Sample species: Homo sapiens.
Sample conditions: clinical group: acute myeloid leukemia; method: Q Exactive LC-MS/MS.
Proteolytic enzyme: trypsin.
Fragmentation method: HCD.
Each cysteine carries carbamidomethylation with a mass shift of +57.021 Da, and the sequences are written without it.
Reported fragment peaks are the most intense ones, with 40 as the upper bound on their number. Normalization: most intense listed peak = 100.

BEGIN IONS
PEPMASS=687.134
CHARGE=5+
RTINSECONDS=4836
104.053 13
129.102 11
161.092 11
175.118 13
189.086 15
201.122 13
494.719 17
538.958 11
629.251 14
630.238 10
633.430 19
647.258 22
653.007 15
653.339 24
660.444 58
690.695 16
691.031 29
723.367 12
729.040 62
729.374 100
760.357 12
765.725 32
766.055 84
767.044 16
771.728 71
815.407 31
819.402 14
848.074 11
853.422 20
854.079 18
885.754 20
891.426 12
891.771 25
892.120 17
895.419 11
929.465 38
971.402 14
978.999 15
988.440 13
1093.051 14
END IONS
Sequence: TSQNSELNNMQDLVEDYKKKYEDEINKR
Reliability: 0.90
Mods: none
Chemical formula: C144H231N41O54S
Share of listed intensity explained: 60%
Protein match: Keratin, type II cytoskeletal 2 epidermal (KRT2, P35908)
Order taken from the database: T1-S2, Q3-E6, E15-K27
Assigned peaks:
104.053	Imm-M
161.092	a2
175.118	y1
189.086	b2
629.251	b6-H2O
630.238	b6-NH3
647.258	b6
653.007	y15+++
653.339	y10-NH3++
690.695	y16+++
691.031	y16+++ 13C
729.040	y17+++
729.374	y17+++ 13C
760.357	b7
771.728	y18+++
815.407	y19+++
853.422	y20+++
891.426	y21+++
929.465	y14++
971.402	b9-NH3
978.999	y15++
988.440	b9
1093.051	y17++